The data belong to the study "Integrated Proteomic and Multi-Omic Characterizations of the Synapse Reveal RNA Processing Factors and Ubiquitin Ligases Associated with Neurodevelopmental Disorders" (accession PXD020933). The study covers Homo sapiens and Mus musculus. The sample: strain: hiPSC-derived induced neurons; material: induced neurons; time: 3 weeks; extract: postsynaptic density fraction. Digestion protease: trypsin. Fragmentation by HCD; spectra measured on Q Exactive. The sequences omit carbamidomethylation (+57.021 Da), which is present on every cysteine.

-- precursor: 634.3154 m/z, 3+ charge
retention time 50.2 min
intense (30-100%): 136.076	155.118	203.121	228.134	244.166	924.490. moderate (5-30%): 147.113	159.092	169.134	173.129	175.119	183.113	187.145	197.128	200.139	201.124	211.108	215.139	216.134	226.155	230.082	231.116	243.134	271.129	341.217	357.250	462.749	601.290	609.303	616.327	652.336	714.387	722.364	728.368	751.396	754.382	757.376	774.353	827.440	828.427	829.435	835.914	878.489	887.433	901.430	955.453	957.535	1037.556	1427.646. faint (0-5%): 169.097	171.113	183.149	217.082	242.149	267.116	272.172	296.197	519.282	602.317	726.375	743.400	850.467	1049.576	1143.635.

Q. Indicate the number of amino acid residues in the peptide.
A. The peptide is 17 residues long.

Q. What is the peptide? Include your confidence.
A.
#1 VMYGFCSVKDSQAALPK, 0.99

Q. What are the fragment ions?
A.
136.076  Imm-Y
147.113  y1
203.121  a2
226.155  y2-H2O
231.116  b2
244.166  y2
357.250  y3
601.290  y16³⁺
652.336  y12²⁺
754.382  y14²⁺
829.435  y8
835.914  y15²⁺
901.430  y16²⁺
957.535  y9
1143.635  y11